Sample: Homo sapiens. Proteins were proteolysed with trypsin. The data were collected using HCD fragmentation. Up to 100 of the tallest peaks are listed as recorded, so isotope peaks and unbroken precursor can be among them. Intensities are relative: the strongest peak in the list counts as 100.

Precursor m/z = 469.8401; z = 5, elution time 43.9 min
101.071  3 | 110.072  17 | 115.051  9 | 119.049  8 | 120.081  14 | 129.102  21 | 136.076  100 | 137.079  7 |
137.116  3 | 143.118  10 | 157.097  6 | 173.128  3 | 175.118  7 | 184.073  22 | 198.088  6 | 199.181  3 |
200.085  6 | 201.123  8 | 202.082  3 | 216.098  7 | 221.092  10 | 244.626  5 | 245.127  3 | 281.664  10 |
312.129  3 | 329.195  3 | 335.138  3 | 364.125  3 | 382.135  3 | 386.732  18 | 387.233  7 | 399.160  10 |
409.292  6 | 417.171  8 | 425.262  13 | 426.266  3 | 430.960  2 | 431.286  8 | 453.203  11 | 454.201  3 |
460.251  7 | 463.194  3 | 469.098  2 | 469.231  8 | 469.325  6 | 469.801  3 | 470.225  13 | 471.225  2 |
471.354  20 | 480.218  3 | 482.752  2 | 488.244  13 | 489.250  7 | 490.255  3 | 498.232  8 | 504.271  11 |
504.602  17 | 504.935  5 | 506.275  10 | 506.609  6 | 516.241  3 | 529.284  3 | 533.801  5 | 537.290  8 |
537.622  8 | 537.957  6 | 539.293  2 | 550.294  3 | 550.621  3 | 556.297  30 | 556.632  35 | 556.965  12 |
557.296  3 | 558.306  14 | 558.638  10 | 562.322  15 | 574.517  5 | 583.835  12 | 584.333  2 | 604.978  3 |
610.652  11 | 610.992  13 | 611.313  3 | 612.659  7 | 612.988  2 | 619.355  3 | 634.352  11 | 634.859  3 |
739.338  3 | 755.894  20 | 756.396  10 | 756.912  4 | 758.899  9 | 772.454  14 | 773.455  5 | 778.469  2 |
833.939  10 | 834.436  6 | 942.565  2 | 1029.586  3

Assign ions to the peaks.
175.118: y1 +R, 425.262: y3 +HI, 562.322: y4 +H, 281.664: y4 2+, 772.454: y6 +PL, 386.732: y6 2+, 942.565: y8 +GL, 1029.586: y9 +S, 583.835: y10 2+ +H, 634.352: y11 2+ +T, 755.894: y13 2+ +DQ, 504.271: y13 3+, 537.290: y14 3+ +V, 833.939: y15 2+ +G, 556.297: y15 3+, 610.652: y16 3+ +Y, 115.051: b2 +GG, 202.082: b3 +S, 417.171: b5 +QS, 516.241: b6 +V, 184.073: b3-H2O, 312.129: b4-H2O, 399.160: b5-H2O, 498.232: b6-H2O, 488.244: a6, 129.102: internal GV-CO, 157.097: internal GV, 198.088: internal SQ-H2O, 216.098: internal SQ, 221.092: internal YG, 454.201: internal QTHS, 101.071: Imm-Q, 110.072: Imm-H, 136.076: Imm-Y, 137.079: Imm-Y iso1, 387.233: y6 2+ iso1, 426.266: y3 iso1, 489.250: a6 iso1, 490.255: a6 iso2, 504.602: y13 3+ iso1, 504.935: y13 3+ iso2, 537.622: y14 3+ iso1, 537.957: y14 3+ iso2, 556.632: y15 3+ iso1, 556.965: y15 3+ iso2, 557.296: y15 3+ iso3, 584.333: y10 2+ iso1, 610.992: y16 3+ iso1, 634.859: y11 2+ iso1, 756.396: y13 2+ iso1, 773.455: y6 iso1, 834.436: y15 2+ iso1

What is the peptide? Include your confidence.
GGSQSVYGVDQTHSGLPLHHIR [99%]

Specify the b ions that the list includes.
b2, b3, b5 and b6.

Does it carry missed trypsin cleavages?
None present.